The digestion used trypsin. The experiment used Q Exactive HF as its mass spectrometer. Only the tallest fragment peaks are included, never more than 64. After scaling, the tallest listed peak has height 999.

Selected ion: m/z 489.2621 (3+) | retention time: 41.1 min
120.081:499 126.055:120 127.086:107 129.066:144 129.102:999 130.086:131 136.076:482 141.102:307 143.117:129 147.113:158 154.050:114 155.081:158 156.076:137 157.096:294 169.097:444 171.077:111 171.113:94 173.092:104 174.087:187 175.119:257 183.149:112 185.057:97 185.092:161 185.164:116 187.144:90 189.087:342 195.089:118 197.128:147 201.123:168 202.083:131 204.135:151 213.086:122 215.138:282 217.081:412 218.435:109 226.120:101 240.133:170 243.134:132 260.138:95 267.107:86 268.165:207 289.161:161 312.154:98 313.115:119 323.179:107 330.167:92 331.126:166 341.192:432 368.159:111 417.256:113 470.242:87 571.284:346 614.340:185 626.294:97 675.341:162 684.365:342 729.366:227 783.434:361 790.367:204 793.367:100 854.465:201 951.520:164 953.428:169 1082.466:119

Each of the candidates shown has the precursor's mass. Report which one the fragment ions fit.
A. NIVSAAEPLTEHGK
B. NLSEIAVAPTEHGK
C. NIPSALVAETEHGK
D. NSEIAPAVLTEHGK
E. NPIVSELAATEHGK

Select D (NSEIAPAVLTEHGK).

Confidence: 99%
Annotation:
129.102 y1-H2O
130.086 y1-NH3
147.113 y1
174.087 a2
185.057 b2-NH3
202.083 b2
204.135 y2
240.133 int APA
268.165 int PAV
312.154 int SEI-H2O
313.115 b3-H2O
330.167 int SEI
331.126 b3
341.192 y3
368.159 int TEH
470.242 y4
571.284 y5
684.365 y6
783.434 y7
854.465 y8
951.520 y9
Probable second peptide in the scan: IGVLEYDEEKGGR, charge 3, m/z 488.92; its peaks: b2 171.113, y1 175.119, y3 289.161, y4 417.256, y6 675.341, y7 790.367, y8 953.428, y9 1082.466